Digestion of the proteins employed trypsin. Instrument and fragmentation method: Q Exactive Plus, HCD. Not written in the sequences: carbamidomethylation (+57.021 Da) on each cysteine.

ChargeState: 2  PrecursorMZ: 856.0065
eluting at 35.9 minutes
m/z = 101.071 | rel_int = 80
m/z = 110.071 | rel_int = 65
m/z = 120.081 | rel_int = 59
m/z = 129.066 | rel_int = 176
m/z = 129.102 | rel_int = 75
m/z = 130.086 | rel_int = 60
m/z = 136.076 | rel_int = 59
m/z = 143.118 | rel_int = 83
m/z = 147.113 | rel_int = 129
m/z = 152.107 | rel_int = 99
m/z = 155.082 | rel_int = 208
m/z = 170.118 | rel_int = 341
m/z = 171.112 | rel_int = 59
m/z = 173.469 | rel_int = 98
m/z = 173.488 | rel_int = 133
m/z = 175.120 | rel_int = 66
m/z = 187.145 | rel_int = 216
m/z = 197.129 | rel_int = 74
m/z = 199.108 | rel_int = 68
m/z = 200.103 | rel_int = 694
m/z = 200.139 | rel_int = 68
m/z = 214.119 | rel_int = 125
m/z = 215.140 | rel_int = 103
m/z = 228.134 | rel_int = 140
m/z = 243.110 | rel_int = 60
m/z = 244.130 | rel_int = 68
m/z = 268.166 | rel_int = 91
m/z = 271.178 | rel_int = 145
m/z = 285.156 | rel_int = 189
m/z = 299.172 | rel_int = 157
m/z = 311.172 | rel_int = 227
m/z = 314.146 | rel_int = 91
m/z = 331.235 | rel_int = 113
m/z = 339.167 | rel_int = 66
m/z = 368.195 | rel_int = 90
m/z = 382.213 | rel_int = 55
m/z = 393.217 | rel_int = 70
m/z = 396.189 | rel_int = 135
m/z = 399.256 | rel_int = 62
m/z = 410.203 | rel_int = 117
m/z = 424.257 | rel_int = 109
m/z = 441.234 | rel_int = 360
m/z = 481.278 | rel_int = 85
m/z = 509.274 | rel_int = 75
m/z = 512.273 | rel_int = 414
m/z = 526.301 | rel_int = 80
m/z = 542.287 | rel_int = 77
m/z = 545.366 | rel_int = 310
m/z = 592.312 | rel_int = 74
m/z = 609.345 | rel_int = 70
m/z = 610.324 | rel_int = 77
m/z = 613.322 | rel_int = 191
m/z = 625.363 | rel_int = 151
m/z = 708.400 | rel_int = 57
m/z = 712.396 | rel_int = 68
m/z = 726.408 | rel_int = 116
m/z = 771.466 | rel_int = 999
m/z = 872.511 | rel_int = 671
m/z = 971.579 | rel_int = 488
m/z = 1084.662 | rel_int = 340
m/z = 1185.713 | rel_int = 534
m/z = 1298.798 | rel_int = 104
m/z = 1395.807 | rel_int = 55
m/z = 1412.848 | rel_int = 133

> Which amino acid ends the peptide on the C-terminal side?
Lysine (K)

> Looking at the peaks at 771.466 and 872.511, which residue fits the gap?
Between the peaks lies a gap of 101.045, matching threonine (T), for which the residue mass is 101.048.

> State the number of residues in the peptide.
Number of residues: 16.

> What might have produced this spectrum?
* GAAVNLTLVTPEK(hib)AIK | highly likely

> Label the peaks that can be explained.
{"a2": 101.071, "b2": 129.066, "y1-H2O": 129.102, "y1-NH3": 130.086, "internal AV-CO": 143.118, "y1": 147.113, "internal AV": 171.112, "internal LT-CO": 187.145, "internal LT-H2O": 197.129, "internal TP": 199.108, "b3": 200.103, "internal NL-CO": 200.139, "internal VN": 214.119, "internal LT": 215.140, "internal NL": 228.134, "a4": 271.178, "internal AVN": 285.156, "b4": 299.172, "y3": 331.235, "b5-NH3": 396.189, "internal PEK(hib)": 441.234, "b6-NH3": 509.274, "internal PEK(hib)A": 512.273, "b6": 526.301, "internal TPEK(hib)": 542.287, "y4": 545.366, "b7-NH3": 610.324, "b14(2+)": 726.408, "y6": 771.466, "y7": 872.511, "y8": 971.579, "y9": 1084.662, "y10": 1185.713, "y11": 1298.798, "y12-NH3": 1395.807, "y12": 1412.848}

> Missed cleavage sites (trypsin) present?
Missed cleavages: none.

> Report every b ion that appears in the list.
b2, b3, b4, b6 and b14.

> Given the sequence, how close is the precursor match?
The expected m/z is 856.0036, making the error +3.3 ppm.

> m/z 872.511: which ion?
m/z 872.511, ion y7, the last 7 residues (TPEKAIK), charge 1+.